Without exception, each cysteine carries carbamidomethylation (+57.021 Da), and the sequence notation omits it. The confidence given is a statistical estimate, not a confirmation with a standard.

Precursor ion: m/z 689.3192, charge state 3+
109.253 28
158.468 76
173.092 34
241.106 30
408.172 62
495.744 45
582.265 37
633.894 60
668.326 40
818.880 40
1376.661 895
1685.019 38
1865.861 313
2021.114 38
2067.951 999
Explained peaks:
173.092  a2
495.744  y8²⁺
582.265  b10²⁺
818.880  y13²⁺
1865.861  y15
Peptide candidates: {"AETQERVM[Oxidation]DSNDLEKER": 0.90}
Modified residues: oxidation on M8
Formula: C81H136N26O35S
Monoisotopic mass: 2064.9382 Da
Error: -1.2 ppm
Intensity explained: 17%
Backbone bonds with an ion: 4 of 16
Protein: Large ribosomal subunit assembly factor BipA (bipA, P0A3B3)
Protein's organism: Escherichia coli

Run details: Derived from Escherichia coli. Conditions of this sample: strain: chi1488 (minicell-producing); material: minicells (cell poles); extract: anti-GFP pull-down of MS2-GFP-bound RNA, on-bead tryptic digest. The peptides result from digestion with trypsin. What were the spectra measured on? Q Exactive Plus. Fragments with a clear isotope pattern were recalculated as singly charged ions.